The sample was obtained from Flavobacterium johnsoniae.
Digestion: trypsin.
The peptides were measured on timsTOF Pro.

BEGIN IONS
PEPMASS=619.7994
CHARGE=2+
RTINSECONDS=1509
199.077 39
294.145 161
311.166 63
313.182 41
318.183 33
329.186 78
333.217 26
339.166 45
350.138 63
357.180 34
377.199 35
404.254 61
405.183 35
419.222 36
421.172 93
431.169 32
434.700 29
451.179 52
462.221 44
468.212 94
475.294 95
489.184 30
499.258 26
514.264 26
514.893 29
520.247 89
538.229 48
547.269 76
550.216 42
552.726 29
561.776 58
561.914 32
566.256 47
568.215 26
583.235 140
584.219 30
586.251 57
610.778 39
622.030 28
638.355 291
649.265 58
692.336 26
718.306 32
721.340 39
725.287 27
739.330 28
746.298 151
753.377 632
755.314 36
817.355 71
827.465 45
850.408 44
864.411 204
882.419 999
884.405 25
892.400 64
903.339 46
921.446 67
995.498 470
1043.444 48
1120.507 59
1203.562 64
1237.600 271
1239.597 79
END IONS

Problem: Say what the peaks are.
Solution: 333.217 = y3; 404.254 = y4; 475.294 = y5; 638.355 = y6; 753.377 = y7; 377.199 = y7++; 882.419 = y8; 995.498 = y9; 357.180 = b3; 311.166 = y6-NH3++; 864.411 = y8-H2O; 339.166 = b3-H2O; 468.212 = b4-H2O; 583.235 = b5-H2O; 584.219 = b5-NH3; 746.298 = b6-H2O; 817.355 = b7-H2O; 329.186 = a3; 350.138 = internal-DYA; 421.172 = internal-DYAA

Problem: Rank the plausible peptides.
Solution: ENIEDYAAVSK
Conf.: confident, 99%

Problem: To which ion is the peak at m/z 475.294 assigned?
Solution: m/z 475.294 is due to y5, that is, the last 5 residues (AAVSK), charge 1+.